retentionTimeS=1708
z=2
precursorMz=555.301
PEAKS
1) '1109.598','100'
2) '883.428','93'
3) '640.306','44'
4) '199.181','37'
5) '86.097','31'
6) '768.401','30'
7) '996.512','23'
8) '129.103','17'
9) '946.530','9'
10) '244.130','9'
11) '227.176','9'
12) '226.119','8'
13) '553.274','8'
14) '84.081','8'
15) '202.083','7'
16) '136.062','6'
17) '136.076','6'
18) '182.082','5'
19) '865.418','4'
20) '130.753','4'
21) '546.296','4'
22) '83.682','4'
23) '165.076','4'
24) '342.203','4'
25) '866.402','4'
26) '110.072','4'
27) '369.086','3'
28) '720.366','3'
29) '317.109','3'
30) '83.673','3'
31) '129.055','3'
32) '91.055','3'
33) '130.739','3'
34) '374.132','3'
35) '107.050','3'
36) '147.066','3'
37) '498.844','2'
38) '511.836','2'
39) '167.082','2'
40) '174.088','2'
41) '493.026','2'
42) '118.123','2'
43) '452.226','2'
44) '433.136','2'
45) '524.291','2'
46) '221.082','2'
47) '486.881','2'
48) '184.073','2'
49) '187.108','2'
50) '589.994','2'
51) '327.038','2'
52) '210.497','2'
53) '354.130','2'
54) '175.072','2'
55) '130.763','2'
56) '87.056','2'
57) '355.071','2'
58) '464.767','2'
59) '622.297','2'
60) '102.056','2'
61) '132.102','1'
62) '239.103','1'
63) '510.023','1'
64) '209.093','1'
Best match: LIDKSTNRY [secure]
PTMs: none
Formula: C48H80N14O16
Bonds covered: 7 of 8
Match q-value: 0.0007
Organism: Homo sapiens
Order taken from the database: N7-R8
Fragment assignments:
mz,ion
84.081,immonium K-17
86.097,immonium L/I
87.056,immonium N
136.076,immonium Y
182.082,y1
199.181,a2
227.176,b2
244.130,DK internal
342.203,b3
452.226,y3
464.767,b8^2
546.296,parent-18^2
553.274,y4
622.297,y5-18
640.306,y5
768.401,y6
865.418,y7-18
866.402,y7-17
883.428,y7
996.512,y8
1109.598,parent

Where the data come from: Organism: Homo sapiens. Conditions of this sample: material: lung tumor tissue; clinical group: non-small cell lung carcinoma; extract: MHC class I immunoprecipitation (W6/32), eluted peptides. No protease step here; the peptides were measured undigested. Spectra from orbitrap.